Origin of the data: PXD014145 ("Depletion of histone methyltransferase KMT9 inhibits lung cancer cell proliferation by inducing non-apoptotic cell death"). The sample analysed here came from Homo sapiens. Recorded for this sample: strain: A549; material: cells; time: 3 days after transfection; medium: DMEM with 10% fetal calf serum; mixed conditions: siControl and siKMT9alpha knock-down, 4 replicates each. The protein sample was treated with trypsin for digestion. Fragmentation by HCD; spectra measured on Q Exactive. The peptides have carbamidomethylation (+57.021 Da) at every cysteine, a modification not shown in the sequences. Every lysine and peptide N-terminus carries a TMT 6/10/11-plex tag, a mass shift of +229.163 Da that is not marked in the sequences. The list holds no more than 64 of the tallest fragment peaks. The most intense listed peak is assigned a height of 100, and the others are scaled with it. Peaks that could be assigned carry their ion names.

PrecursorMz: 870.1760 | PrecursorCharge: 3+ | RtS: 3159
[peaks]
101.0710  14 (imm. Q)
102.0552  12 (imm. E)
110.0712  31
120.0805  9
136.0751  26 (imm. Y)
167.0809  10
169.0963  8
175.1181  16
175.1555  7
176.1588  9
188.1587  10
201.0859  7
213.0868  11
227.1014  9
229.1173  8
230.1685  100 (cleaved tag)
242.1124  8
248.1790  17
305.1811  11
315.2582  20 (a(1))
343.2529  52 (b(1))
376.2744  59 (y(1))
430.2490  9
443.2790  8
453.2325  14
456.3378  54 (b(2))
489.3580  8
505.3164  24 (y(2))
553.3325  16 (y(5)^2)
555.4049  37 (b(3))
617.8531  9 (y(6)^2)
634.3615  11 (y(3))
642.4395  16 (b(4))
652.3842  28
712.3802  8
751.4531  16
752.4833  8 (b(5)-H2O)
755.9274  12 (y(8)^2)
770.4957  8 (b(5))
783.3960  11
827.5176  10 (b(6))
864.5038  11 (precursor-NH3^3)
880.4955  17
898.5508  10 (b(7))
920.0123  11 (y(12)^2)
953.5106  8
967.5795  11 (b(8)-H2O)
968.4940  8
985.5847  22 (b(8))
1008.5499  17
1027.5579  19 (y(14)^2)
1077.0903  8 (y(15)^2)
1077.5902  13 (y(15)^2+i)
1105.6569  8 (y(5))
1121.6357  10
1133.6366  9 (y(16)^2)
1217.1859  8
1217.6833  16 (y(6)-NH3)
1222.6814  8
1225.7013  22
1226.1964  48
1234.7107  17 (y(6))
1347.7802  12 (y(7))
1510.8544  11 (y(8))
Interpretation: LLVSQGASIYIENKEEK
Conf.: 99%
Calculated mass: 2607.5092 Da
Mass error: -1.2 ppm
Explained intensity: 61%
Bond coverage: 15 of 16
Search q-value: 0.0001
Protein: 26S proteasome non-ATPase regulatory subunit 10 (PSMD10, O75832)
Location: 190-206
Measured neutral mass: 2607.506 Da
Residues the ladder does not order: N13-K14